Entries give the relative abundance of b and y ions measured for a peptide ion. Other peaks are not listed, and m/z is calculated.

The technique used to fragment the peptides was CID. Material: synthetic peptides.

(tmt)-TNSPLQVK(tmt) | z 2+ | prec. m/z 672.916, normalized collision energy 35
331.2179/17 b1
358.7470/9 y4^2
376.2757/70 y1
407.2734/3 y5^2
445.2608/23 b2
450.7894/4 y6^2
475.3441/45 y2
507.8109/1 y7^2
532.2928/63 b3
603.4027/31 y3
629.3456/14 b4
716.4868/9 y4
742.4297/23 b5
813.5396/100 y5
870.4882/48 b6
900.5716/22 y6
969.5566/44 b7
1014.6145/35 y7

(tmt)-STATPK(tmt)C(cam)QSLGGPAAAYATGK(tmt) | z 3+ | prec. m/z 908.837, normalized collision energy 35
317.2022/5 b1
376.2757/12 y1
418.2499/7 b2
433.2972/18 y2
455.7634/1 y7^2
489.2870/12 b3
522.8263/10 b6^2
534.3448/31 y3
539.8083/3 y9^2
590.3347/27 b4
602.8417/8 b7^2
605.3820/36 y4
653.3718/7 y12^2
666.8709/20 b8^2
687.3875/2 b5
696.8879/10 y13^2
710.3870/32 b9^2
760.9172/2 y14^2
766.9290/40 b10^2
768.4453/61 y5
795.4397/55 b11^2
823.9504/100 b12^2
839.4824/56 y6
840.9325/18 y15^2
872.4768/11 b13^2
910.5195/1 y7
943.5139/72 b15^2
979.0325/68 b16^2
981.5566/7 y8
1019.5614/2 y16^2
1044.6454/8 b6
1060.5642/44 b17^2
1068.0878/65 y17^2
1078.6094/33 y9
1096.0828/36 b18^2
1118.6117/22 y18^2
1135.6309/18 y10
1146.6066/19 b19^2
1154.1302/14 y19^2
1175.1173/8 b20^2
1192.6523/43 y11
1204.6760/18 b7
1305.7365/10 y12
1332.7346/3 b8
1392.7684/9 y13
1419.7666/3 b9
1520.8270/2 y14
1532.8507/3 b10
1589.8722/4 b11
1646.8936/3 b12
1680.8577/2 y15

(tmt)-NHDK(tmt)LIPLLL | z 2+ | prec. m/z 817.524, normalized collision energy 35
344.2131/2 b1
455.3228/8 y4
481.2720/1 b2
519.8781/7 y7^2
533.8241/31 b5^2
568.4069/3 y5
590.3661/100 b6^2
596.2990/16 b3
638.8925/5 b7^2
681.4909/4 y6
695.4346/42 b8^2
751.9766/31 b9^2
1038.7488/11 y7
1066.6410/5 b5
1153.7758/1 y8
1179.7250/29 b6
1290.8347/1 y9

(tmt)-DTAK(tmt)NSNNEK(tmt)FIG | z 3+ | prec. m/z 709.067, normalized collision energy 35
345.1971/41 b1
437.7736/22 b4^2
446.2448/19 b2
494.7950/15 b5^2
517.2819/11 b3
538.3110/22 b6^2
595.3325/30 b7^2
652.3539/30 b8^2
693.4497/37 y4
716.8752/48 b9^2
804.9591/19 y10^2
822.4922/19 y5
840.4777/19 y11^2
874.5399/7 b4
891.0015/100 y12^2
895.5042/7 b10^2
936.5352/22 y6
969.0384/7 b11^2
988.5828/7 b5
1050.5781/15 y7
1137.6101/15 y8
1251.6531/11 y9
1432.7433/4 b9

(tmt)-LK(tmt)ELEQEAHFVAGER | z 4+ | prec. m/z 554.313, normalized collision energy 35
175.1190/4 y1
350.7597/1 b2^2
361.1830/5 y3
408.2116/12 y7^2
415.2810/7 b3^2
432.2201/19 y4
443.7301/18 y8^2
471.8231/6 b4^2
512.9644/82 b9^3
531.2885/35 y5
536.3444/23 b5^2
561.9872/23 b10^3
572.2807/2 y10^2
595.0100/20 b11^3
600.3737/15 b6^2
618.6890/14 b12^3
624.6653/2 y14^3
637.6962/5 b13^3
664.8950/90 b7^2
678.3569/42 y6
680.7104/21 b14^3
693.3441/3 y12^2
700.5121/100 b2
768.9429/12 b9^2
815.4158/6 y7
886.4530/1 y8

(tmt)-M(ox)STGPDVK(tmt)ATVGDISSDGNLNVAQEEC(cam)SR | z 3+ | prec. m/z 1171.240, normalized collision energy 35
731.9024/6 b10^2
781.4366/12 b11^2
808.3254/12 y6
834.3865/25 b6
867.4608/75 b13^2
879.3625/25 y7
924.0029/12 b14^2
967.5189/6 b15^2
978.4309/12 y8
1068.5483/100 b17^2
1092.4739/19 y9
1154.0806/25 b19^2
1205.5579/6 y10
1267.6440/12 b21^2
1290.7128/6 b8
1317.1782/19 b22^2
1339.6663/69 y23^2
1376.6223/94 y12
1416.7261/6 b24^2
1474.2169/12 y26^2
1481.2474/12 b25^2
1524.7407/6 y27^2
1545.7687/6 b26^2
1568.2567/12 y28^2
1578.6813/12 y14
1665.7133/19 y15
1778.7974/44 y16
1950.8458/12 y18

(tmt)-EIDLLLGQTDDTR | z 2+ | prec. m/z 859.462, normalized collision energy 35
276.1666/48 y2
359.2128/17 b1
391.1936/13 y3
472.2969/11 b2
506.2205/2 y4
587.3238/100 b3
607.2682/5 y5
700.4079/25 b4
735.3268/3 y6
792.3483/33 y7
813.4919/43 b5
905.4323/24 y8
926.5760/36 b6
983.5975/10 b7
1018.5164/15 y9
1111.6560/11 b8
1131.6005/80 y10
1212.7037/3 b9
1246.6273/19 y11
1327.7307/25 b10
1359.7114/15 y12
1442.7576/81 b11
1543.8053/4 b12

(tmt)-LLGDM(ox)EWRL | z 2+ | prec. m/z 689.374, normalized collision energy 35
343.2543/19 b1
456.3383/11 b2
474.2823/100 y3
513.3598/4 b3
623.8262/11 b8^2
628.3867/100 b4
750.3604/44 y5
775.4221/4 b5
904.4647/56 b6
922.4088/11 y7
1035.4928/11 y8
1090.5441/4 b7

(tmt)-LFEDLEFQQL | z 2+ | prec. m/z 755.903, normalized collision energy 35
260.1605/12 y2
343.2543/3 b1
388.2191/9 y3
490.3227/3 b2
535.2875/19 y4
619.3653/6 b3
664.3301/9 y5
734.3922/10 b4
777.4141/1 y6
847.4763/23 b5
892.4411/3 y7
976.5189/100 b6
1021.4836/1 y8
1123.5873/48 b7
1168.5521/1 y9
1251.6459/40 b8

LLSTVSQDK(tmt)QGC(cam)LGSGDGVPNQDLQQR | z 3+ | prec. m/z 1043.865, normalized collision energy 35
431.2361/2 y3
499.7543/3 y8^2
544.3202/5 y4
549.2885/1 y9^2
601.3555/1 b6
659.3471/4 y5
663.8235/1 y12^2
693.8931/1 b11^2
707.3395/1 y13^2
729.4141/2 b7
735.8502/2 y14^2
773.9084/1 b12^2
787.4057/3 y6
792.3923/1 y15^2
830.4505/3 b13^2
844.4411/3 b8
858.9612/4 b14^2
872.4076/3 y16^2
901.4486/9 y7
902.4772/3 b15^2
930.9880/5 b16^2
964.9476/3 y18^2
988.5015/8 b17^2
998.5014/100 y8
1017.0122/16 b18^2
1066.5464/26 b19^2
1097.5698/2 y9
1143.5765/2 y19^2
1154.5913/9 y10
1172.0942/2 b21^2
1201.6990/9 b9
1236.1235/2 b22^2
1265.1193/4 y21^2
1269.6182/2 y11
1293.6370/2 b23^2
1308.6354/19 y22^2
1326.6396/5 y12
1329.7576/4 b10
1350.1791/5 b24^2
1358.1696/4 y23^2
1386.7791/2 b11
1408.6934/1 y24^2
1413.6718/4 y13
1452.2094/4 y25^2
1470.6931/7 y14
1478.2375/5 b26^2
1546.8097/2 b12
1583.7772/1 y15
1659.8937/2 b13
1800.8293/1 y17

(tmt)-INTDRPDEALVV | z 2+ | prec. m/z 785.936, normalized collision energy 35
343.2543/4 b1
457.2972/2 b2
521.2800/42 b7^2
530.3184/1 y5
585.8013/17 b8^2
621.3198/14 b9^2
673.3718/27 b4
677.8618/78 b10^2
727.3961/100 b11^2
742.3981/2 y7
829.4730/3 b5
898.4993/19 y8
1013.5262/2 y9
1041.5526/2 b7
1114.5739/1 y10
1228.6168/8 y11
1241.6323/2 b9
1354.7164/4 b10

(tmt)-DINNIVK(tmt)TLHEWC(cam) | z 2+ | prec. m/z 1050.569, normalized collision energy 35
345.1971/8 b1
365.1278/1 y2
458.2812/4 b2
572.3242/5 b3
628.3923/8 b7^2
631.2293/8 y4
678.9162/16 b8^2
686.3671/13 b4
735.4583/25 b9^2
744.3134/3 y5
799.4511/16 b5
803.9877/34 b10^2
845.3610/7 y6
868.5090/100 b11^2
878.4743/6 y12^2
898.5195/15 b6
961.5486/33 b12^2
1202.6189/16 y7
1255.7775/15 b7
1301.6874/13 y8
1356.8251/8 b8
1414.7714/3 y9
1469.9092/11 b9
1528.8143/3 y10
1606.9681/1 b10
1642.8573/3 y11
1755.9413/4 y12